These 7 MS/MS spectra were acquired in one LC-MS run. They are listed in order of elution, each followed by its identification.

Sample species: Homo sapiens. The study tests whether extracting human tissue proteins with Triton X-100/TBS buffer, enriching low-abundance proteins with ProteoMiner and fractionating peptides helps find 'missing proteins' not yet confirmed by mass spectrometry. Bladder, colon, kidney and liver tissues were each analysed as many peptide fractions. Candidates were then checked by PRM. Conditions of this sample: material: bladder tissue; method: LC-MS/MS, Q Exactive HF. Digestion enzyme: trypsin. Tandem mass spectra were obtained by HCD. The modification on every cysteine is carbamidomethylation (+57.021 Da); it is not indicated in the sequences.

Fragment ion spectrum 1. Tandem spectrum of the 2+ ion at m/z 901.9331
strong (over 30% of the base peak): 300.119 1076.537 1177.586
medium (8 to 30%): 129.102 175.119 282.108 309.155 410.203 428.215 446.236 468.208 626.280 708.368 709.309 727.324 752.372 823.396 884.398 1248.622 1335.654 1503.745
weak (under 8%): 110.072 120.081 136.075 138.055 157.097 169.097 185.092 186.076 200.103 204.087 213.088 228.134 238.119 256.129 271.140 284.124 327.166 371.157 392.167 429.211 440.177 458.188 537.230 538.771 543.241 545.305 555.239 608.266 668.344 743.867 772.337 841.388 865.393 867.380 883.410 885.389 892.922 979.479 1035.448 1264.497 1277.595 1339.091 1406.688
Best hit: PSDPASATPGVDYVPSSR, confident
Precursor mass error: +1.9 ppm
Share of listed intensity explained: 80%
Cleavages seen: 13 of 17
Neutral mass: 1801.852 Da
Fragment assignments: 136.075: Y immonium, 157.097: a2, 169.097: internal PA, 175.119: y1, 185.092: b2, 213.088: internal DP, 238.119: internal PAS-H2O, 256.129: internal PAS, 282.108: b3-H2O, 284.124: internal DPA, 300.119: b3, 327.166: internal PASA, 371.157: internal SDPA, 428.215: internal PASAT, 429.211: y4-NH3, 446.236: y4, 468.208: b5, 537.230: b6-H2O, 538.771: y10^2+, 545.305: y5, 555.239: b6, 608.266: b7-H2O, 626.280: b7, 708.368: y6, 709.309: b8-H2O, 727.324: b8, 743.867: y15-NH3^2+, 752.372: y15^2+, 823.396: y7, 892.922: precursor-H2O^2+, 979.479: y9, 1076.537: y10, 1177.586: y11, 1248.622: y12, 1335.654: y13, 1406.688: y14, 1503.745: y15

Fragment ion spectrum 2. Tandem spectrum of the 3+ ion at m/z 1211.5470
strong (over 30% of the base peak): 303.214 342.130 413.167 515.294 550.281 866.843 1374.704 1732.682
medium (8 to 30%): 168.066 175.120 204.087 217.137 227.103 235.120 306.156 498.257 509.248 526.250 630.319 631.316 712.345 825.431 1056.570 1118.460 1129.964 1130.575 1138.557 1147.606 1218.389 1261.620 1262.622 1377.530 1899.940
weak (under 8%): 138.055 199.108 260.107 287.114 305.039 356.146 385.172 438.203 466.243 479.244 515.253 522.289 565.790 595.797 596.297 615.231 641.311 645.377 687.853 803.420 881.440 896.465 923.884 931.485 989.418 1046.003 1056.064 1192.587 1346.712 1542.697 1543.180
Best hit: MLPHAPGVQMQAIPEDAIPEESGDEDEDDPDKR at M+1, probable
Share of listed intensity explained: 74%
Cleavages seen: 15 of 32
Neutral mass: 3631.619 Da (M+1 peak)
Fragment assignments: 175.120: y1, 199.108: internal PE-CO, 217.137: a2, 227.103: internal PE, 235.120: internal PH, 260.107: internal QM, 303.214: y2, 306.156: internal PHA, 342.130: internal PED, 356.146: internal PEE, 413.167: internal PEDA, 466.243: b9^2+, 479.244: b4, 515.294: y4, 522.289: a5, 526.250: internal PEDAI, 550.281: b5, 595.797: b11^2+, 596.297: b11^2+ 13C, 615.231: internal PEESGD, 630.319: y5, 631.316: b12^2+, 641.311: internal PGVQMQ, 687.853: b13^2+, 803.420: b8, 866.843: y15^2+, 931.485: b9, 989.418: y8, 1118.460: y9, 1261.620: b12, 1262.622: b12 13C, 1346.712: a13, 1374.704: b13, 1377.530: y12, 1732.682: y15, 1899.940: b18

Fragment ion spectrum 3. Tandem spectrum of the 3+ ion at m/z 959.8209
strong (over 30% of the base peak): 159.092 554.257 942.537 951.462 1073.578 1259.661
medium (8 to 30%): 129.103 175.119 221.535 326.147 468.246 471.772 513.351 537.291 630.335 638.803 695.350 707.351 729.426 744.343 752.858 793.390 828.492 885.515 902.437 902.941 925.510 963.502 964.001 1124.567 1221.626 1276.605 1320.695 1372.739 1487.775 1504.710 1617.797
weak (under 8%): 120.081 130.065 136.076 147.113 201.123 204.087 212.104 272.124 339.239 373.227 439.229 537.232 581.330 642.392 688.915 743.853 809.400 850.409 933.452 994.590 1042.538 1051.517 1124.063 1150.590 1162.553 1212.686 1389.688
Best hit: KLMEQYGTPNNIDIWMGGVSEPLKR at M+1, probable
Share of listed intensity explained: 82%
Cleavages seen: 18 of 24
Neutral mass: 2876.441 Da (M+1 peak)
Fragment assignments: 136.076: Y immonium, 159.092: W immonium, 175.119: y1, 212.104: internal PN, 326.147: internal PNN, 339.239: internal PLK, 373.227: b3, 439.229: internal PNNI, 471.772: y9^2+, 513.351: y4, 537.291: y10^2+, 554.257: internal PNNID, 630.335: b5, 638.803: b11^2+, 642.392: y5, 695.350: b12^2+, 729.426: y6, 743.853: b13-H2O^2+, 744.343: b13-NH3^2+, 752.858: b13^2+, 793.390: b6, 809.400: b14^2+, 828.492: y7, 850.409: b7, 885.515: y8, 902.437: b15^2+, 902.941: b15^2+ 13C, 925.510: y9-NH3, 933.452: b8-H2O, 942.537: y9, 951.462: b8, 963.502: y17^2+, 964.001: y17^2+ 13C, 1042.538: y19^2+, 1073.578: y10, 1124.063: y20^2+, 1124.567: y20^2+ 13C, 1162.553: b10, 1259.661: y11, 1276.605: b11, 1372.739: y12, 1389.688: b12, 1487.775: y13, 1504.710: b13, 1617.797: b14

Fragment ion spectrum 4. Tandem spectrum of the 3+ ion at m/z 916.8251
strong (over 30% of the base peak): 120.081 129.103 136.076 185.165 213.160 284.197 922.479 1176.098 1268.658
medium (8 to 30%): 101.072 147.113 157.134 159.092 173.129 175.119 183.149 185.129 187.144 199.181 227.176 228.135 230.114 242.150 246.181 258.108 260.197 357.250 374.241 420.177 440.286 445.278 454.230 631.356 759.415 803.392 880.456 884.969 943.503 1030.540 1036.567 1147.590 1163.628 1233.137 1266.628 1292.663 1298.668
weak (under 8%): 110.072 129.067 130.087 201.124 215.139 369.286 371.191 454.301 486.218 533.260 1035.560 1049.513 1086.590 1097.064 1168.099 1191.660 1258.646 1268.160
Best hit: IVAIGTSDLDKTQLEQLYQWAQVK at M+1, probable
Share of listed intensity explained: 65%
Cleavages seen: 15 of 23
Neutral mass: 2747.453 Da (M+1 peak)
Fragment assignments: 101.072: Q immonium, 129.103: y1-H2O, 130.087: y1-NH3, 136.076: Y immonium, 147.113: y1, 157.134: internal AI-CO, 159.092: W immonium, 185.129: internal AI, 185.165: a2, 213.160: b2, 228.135: internal QV, 230.114: internal TQ, 242.150: internal QL, 246.181: y2, 258.108: internal EQ, 284.197: b3, 371.191: internal QLE, 374.241: y3, 445.278: y4, 454.301: b5, 631.356: y5, 759.415: y6, 922.479: y7, 1035.560: y8, 1036.567: y8 13C, 1097.064: y18^2+, 1147.590: y19^2+, 1163.628: y9, 1176.098: y20^2+, 1268.160: y22^2+, 1268.658: y22^2+ 13C, 1292.663: y10

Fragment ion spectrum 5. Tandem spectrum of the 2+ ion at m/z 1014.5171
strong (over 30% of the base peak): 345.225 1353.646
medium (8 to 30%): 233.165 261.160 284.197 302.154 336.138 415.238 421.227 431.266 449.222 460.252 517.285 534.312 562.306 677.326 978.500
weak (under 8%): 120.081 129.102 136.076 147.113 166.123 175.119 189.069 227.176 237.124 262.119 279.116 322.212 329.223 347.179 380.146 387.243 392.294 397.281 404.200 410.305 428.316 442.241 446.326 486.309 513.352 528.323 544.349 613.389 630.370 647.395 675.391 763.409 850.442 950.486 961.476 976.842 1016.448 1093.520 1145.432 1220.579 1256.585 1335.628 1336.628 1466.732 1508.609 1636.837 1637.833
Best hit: IFMGLIPYDQSGFVN(deam)GIR, confident
Precursor mass error: +0.5 ppm
Share of listed intensity explained: 76%
Cleavages seen: 13 of 17
Neutral mass: 2027.020 Da
Fragment assignments: 120.081: F immonium, 136.076: Y immonium, 175.119: y1, 189.069: internal MG, 227.176: internal LI, 233.165: a2, 261.160: b2, 279.116: internal FM, 284.197: internal GLI, 302.154: internal MGL, 336.138: internal FMG, 345.225: y3, 415.238: internal MGLI, 421.227: a4, 442.241: y4-H2O, 449.222: b4, 460.252: y4, 534.312: a5, 562.306: b5, 647.395: a6, 675.391: b6, 677.326: y12^2+, 763.409: y7, 850.442: y8, 961.476: y9-NH3, 978.500: y9, 1093.520: y10, 1256.585: y11, 1335.628: y12-H2O, 1336.628: y12-NH3, 1353.646: y12, 1466.732: y13, 1636.837: y15, 1637.833: y15 13C

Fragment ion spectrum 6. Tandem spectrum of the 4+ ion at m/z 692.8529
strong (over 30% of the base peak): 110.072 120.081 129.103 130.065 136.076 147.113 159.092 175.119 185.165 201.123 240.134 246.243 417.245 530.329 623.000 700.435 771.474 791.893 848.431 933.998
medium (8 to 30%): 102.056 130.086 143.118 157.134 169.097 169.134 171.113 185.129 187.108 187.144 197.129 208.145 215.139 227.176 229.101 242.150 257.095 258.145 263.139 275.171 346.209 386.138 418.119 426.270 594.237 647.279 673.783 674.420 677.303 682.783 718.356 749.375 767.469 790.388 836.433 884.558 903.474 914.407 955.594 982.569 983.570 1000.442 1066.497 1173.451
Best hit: EKYCTFNDDIQGTAAVALAGLLAAQK, probable
Precursor mass error: -0.9 ppm
Share of listed intensity explained: 40%
Cleavages seen: 11 of 25
Neutral mass: 2767.382 Da
Fragment assignments: 102.056: a1, 120.081: F immonium, 129.103: y1-H2O, 130.086: y1-NH3, 136.076: Y immonium, 147.113: y1, 240.134: b2-H2O, 242.150: internal AAV, 258.145: b2, 275.171: y2, 346.209: y3, 417.245: y4, 530.329: y5, 700.435: y7, 771.474: y8, 884.558: y9, 955.594: y10, 1173.451: b9

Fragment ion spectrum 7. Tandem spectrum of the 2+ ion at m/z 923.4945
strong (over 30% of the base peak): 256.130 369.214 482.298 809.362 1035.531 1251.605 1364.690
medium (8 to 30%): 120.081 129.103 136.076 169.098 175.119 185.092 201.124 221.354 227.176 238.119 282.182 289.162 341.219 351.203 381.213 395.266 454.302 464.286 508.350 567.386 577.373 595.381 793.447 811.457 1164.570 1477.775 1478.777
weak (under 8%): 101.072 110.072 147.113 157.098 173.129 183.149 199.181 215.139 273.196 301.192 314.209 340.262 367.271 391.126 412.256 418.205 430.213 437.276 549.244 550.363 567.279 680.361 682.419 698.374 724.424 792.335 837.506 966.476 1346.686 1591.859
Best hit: SPALLLSQ(deam)LLPYMENR, confident
Precursor mass error: +2.1 ppm
Share of listed intensity explained: 86%
Cleavages seen: 12 of 15
Neutral mass: 1844.974 Da
Fragment assignments: 136.076: Y immonium, 157.098: a2, 169.098: internal PA, 173.129: internal LS-CO, 175.119: y1, 185.092: b2, 199.181: internal LL-CO, 201.124: internal LS, 227.176: internal LL, 238.119: b3-H2O, 256.130: b3, 282.182: internal PAL, 289.162: y2, 314.209: internal LLS, 340.262: internal LLL, 341.219: a4, 351.203: b4-H2O, 369.214: b4, 395.266: internal PALL, 418.205: y3, 454.302: a5, 464.286: b5-H2O, 482.298: b5, 508.350: internal PALLL, 549.244: y4, 567.386: a6, 577.373: b6-H2O, 595.381: b6, 682.419: b7, 792.335: y6-NH3, 793.447: b8-H2O, 809.362: y6, 811.457: b8, 1035.531: y8, 1164.570: y9, 1251.605: y10, 1346.686: y11-H2O, 1364.690: y11, 1477.775: y12, 1478.777: y12 13C